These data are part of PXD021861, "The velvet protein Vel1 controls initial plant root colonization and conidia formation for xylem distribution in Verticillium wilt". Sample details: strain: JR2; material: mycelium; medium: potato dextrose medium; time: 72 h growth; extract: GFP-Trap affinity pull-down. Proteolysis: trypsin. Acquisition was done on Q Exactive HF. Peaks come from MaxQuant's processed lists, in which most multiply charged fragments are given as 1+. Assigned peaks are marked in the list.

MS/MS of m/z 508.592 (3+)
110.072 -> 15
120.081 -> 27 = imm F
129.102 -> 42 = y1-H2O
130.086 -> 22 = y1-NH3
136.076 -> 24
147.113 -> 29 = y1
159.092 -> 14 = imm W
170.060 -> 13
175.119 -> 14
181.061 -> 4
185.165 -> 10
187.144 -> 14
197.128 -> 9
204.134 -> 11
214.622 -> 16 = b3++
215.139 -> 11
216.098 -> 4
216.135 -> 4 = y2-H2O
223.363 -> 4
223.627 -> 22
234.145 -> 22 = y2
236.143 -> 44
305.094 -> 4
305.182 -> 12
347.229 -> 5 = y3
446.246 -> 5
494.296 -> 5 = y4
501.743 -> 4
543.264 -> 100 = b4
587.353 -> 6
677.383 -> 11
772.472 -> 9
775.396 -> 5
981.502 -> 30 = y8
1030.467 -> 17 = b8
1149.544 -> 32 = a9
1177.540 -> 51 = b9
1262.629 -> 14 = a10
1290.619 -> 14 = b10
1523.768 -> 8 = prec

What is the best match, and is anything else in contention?
N[Deamidated]RRDAETWFLSK, 98%

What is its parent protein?
Keratin, type I cytoskeletal 16 (KRT16, P08779, Homo sapiens), residues 300 to 311.